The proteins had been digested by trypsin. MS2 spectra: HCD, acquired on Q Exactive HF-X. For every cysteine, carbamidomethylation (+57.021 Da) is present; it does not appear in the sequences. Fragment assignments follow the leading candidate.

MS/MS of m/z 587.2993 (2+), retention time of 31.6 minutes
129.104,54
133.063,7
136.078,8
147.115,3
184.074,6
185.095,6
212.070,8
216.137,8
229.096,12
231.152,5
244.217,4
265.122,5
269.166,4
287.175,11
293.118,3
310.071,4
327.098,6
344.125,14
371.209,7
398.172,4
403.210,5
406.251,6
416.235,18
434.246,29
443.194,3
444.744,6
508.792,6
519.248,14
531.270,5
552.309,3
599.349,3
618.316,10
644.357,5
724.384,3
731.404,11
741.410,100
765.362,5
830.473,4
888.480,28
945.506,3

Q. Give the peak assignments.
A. y1 = 133.063 | b2-NH3 = 212.070 | b2 = 229.096 | b3-NH3 = 327.098 | b3 = 344.125 | b4 = 443.194 | y4 = 519.248 | y5 = 618.316 | y6 = 731.404 | y7 = 830.473 | y8 = 945.506

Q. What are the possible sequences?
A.
1) NNDVLVKEEN (confidence 99%)